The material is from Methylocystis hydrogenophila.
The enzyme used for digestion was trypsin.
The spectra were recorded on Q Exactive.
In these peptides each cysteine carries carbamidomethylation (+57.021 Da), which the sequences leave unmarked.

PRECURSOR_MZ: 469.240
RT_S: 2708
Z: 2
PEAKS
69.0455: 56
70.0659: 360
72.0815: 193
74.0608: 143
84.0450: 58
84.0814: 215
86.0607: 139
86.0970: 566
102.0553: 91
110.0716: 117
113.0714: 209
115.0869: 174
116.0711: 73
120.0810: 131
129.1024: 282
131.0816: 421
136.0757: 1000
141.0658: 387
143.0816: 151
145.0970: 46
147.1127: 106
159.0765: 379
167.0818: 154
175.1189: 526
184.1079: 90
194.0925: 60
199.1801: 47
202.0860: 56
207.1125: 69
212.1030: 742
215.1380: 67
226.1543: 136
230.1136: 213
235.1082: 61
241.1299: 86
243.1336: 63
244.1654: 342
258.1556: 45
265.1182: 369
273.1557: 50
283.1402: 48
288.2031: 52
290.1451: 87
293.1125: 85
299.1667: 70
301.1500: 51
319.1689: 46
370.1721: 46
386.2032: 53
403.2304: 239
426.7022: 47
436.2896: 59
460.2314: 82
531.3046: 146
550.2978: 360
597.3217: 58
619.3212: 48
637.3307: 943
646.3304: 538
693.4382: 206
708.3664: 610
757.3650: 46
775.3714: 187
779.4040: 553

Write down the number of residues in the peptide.
9 residues long.

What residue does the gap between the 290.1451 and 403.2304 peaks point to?
A gap of 113.0853 fits leucine or isoleucine (L/I), residue mass 113.0841.

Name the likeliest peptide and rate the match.
GTAASFLDR
Posterior probability: 0.99

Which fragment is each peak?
{"74.0608": "imm. T", "86.0970": "imm. L/I", "115.0869": "int. AA-CO", "120.0810": "imm. F", "131.0816": "a2", "141.0658": "b2-H2O", "143.0816": "int. AA", "159.0765": "b2", "175.1189": "y1", "207.1125": "int. SF-CO", "212.1030": "b3-H2O", "230.1136": "b3", "235.1082": "int. SF", "273.1557": "a4", "283.1402": "b4-H2O", "290.1451": "y2", "301.1500": "b4", "319.1689": "y5++", "370.1721": "b5-H2O", "386.2032": "y3-NH3", "403.2304": "y3", "460.2314": "parent-H2O++", "550.2978": "y4", "619.3212": "y5-H2O", "637.3307": "y5", "708.3664": "y6", "779.4040": "y7"}